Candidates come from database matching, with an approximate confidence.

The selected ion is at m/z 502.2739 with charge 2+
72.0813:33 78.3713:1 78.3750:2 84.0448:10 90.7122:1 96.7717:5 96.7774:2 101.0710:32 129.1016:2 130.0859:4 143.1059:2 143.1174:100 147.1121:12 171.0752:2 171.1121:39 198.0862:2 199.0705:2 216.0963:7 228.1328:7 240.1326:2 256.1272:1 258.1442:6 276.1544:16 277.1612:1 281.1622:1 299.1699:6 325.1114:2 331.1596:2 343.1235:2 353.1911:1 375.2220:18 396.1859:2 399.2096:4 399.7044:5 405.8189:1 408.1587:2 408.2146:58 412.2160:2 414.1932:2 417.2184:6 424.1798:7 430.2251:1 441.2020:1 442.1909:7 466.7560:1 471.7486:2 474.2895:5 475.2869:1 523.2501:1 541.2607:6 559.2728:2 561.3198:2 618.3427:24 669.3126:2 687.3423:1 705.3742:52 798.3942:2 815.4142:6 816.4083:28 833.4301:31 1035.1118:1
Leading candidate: AVQSGSVVEK
Match confidence: 99%
Alternatives: none in contention
Elemental formula: C42H74N12O16 | Share of listed intensity explained: 87% | Bond coverage: 9 of 9 | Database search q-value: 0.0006 | Residues whose order the peaks leave open: none
Peak identities:
72.0813: immonium V
84.0448: immonium E-H2O
101.0710: immonium Q
129.1016: y(1)-H2O
130.0859: y(1)-NH3
143.1174: a(2)
147.1121: y(1)
171.1121: b(2)
198.0862: internal QS-H2O
216.0963: internal QS
228.1328: internal VQ
258.1442: y(2)-H2O
276.1544: y(2)
281.1622: y(5)^2
299.1699: b(3)
331.1596: internal SGSV
353.1911: y(7)^2
375.2220: y(3)
408.2146: y(8)-H2O^2
417.2184: y(8)^2
466.7560: y(9)^2
474.2895: y(4)
561.3198: y(5)
618.3427: y(6)
705.3742: y(7)
815.4142: y(8)-H2O
816.4083: y(8)-NH3
833.4301: y(8)

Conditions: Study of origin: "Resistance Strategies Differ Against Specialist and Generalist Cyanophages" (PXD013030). The proteins were cleaved with trypsin. Instrument = Q Exactive; fragmentation = HCD.